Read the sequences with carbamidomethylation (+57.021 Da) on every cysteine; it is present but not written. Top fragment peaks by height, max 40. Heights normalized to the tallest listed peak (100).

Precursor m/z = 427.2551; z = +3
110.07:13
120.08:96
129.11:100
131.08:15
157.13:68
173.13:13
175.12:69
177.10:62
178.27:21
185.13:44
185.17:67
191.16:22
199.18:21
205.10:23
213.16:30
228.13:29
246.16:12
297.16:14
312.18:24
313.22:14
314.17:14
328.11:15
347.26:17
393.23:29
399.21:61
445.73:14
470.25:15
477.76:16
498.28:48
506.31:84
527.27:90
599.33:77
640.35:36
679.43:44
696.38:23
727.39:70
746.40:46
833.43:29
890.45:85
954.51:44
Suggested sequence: VLIGGLSLGGTHR (prob. 0.99)
Formula: C56H98N18O16 | Explained intensity: 31% | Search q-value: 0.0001 | Protein: Hypothetical conserved protein (RHE_PF00176, Q2JZB9) | Protein positions: 197-209 | Neutral mass: 1278.743 Da
Interpreted peaks: 110.07 H immonium | 175.12 y1 | 185.17 a2 | 213.16 b2 | 228.13 IGG internal | 312.18 y2 | 470.25 y4 | 477.76 y10++ | 527.27 y5 | 640.35 y6 | 727.39 y7 | 954.51 y10
Likely also present: LAGFGSFTVSHR, charge 3, m/z 426.89; its peaks: 185.13 b2 | 399.21 y3 | 498.28 y4 | 599.33 y5 | 746.40 y6 | 833.43 y7 | 890.45 y8

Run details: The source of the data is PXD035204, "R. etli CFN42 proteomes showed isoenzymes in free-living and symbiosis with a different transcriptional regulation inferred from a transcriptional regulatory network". Taxonomy: Rhizobium etli CFN 42. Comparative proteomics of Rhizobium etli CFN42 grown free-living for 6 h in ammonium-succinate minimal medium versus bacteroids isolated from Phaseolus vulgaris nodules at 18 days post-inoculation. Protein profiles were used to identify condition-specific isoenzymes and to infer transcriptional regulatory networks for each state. Cells lysed in urea/CHAPS, reduced, alkylated with IAA, ethanol-precipitated, lysines chemically acetylated, trypsin-digested, SDC removed; nano-LC-MS/MS on Orbitrap, MaxQuant label-free identification. Sample details: strain: CFN42; material: free-living cells; setting: free-living culture; time: 6 h growth; medium: minimal medium with ammonium chloride and succinate. Proteins were cut into peptides with trypsin. Acquisition: HCD on LTQ.